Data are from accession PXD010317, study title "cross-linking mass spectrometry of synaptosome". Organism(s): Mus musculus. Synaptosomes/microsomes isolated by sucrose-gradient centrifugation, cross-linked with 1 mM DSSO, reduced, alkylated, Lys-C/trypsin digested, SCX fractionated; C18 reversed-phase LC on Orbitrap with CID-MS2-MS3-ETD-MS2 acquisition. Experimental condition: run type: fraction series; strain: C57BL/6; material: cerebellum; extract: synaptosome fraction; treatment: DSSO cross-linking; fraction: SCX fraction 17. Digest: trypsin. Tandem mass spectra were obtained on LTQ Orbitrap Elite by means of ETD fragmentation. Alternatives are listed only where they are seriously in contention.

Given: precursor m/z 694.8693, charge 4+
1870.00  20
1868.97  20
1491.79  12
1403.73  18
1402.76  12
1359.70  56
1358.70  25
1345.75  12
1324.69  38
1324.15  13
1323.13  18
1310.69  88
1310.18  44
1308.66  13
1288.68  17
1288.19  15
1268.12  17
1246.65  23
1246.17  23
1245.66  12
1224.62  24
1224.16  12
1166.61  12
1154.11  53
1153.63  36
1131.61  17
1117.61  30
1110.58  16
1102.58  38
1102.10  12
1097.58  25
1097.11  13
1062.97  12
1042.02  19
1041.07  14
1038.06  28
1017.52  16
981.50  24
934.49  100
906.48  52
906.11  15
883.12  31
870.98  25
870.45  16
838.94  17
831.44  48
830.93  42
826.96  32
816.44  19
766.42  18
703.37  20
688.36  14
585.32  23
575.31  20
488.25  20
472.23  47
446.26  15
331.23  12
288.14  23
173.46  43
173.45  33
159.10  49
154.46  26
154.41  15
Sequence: ILSDEQLLSTERLHSQDPLLSPER
Confidence in the match: 0.99
Runners-up: nothing close
Molecular formula: C119H198N34O42 | Monoisotopic mass: 2775.4403 Da | Precursor error: +2.8 ppm | Backbone bonds with an ion: 16 of 23 | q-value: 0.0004 | Source protein: Protein shisa-6 (Shisa6, Q3UH99) | Position in protein: 414-437 | Measured neutral mass: 2775.448 Da | Order not shown by the fragments: L2-S3, L8-T10, L13-H14, D17-L19, S21-P22
Peaks accounted for:
1870.00  20 <?>
1868.97  20 <?>
1491.79  12 <?>
1403.73  18 <?>
1402.76  12 <c12>
1359.70  56 <?>
1358.70  25 <?>
1345.75  12 <?>
1324.69  38 <?>
1324.15  13 <z23²⁺>
1323.13  18 <?>
1310.69  88 <c23²⁺ M+1>
1310.18  44 <c23²⁺>
1308.66  13 <?>
1288.68  17 <?>
1288.19  15 <?>
1268.12  17 <?>
1246.65  23 <c11>
1246.17  23 <c22²⁺ M+1>
1245.66  12 <c22²⁺>
1224.62  24 <?>
1224.16  12 <?>
1166.61  12 <z20²⁺>
1154.11  53 <?>
1153.63  36 <c20²⁺>
1131.61  17 <?>
1117.61  30 <c10>
1110.58  16 <?>
1102.58  38 <?>
1102.10  12 <z19²⁺>
1097.58  25 <?>
1097.11  13 <?>
1062.97  12 <?>
1042.02  19 <?>
1041.07  14 <?>
1038.06  28 <z18²⁺>
1017.52  16 <?>
981.50  24 <z17²⁺>
934.49  100 <c16²⁺>
906.48  52 <?>
906.11  15 <?>
883.12  31 <z23³⁺>
870.98  25 <?>
870.45  16 <c15²⁺>
838.94  17 <?>
831.44  48 <?>
830.93  42 <z14²⁺>
826.96  32 <c14²⁺>
816.44  19 <c7>
766.42  18 <z13²⁺>
703.37  20 <c6>
688.36  14 <z12²⁺>
585.32  23 <z5>
575.31  20 <c5>
488.25  20 <y4>
472.23  47 <z4>
446.26  15 <c4>
331.23  12 <c3>
288.14  23 <z2>
173.46  43 <?>
173.45  33 <?>
159.10  49 <z1>
154.46  26 <?>
154.41  15 <?>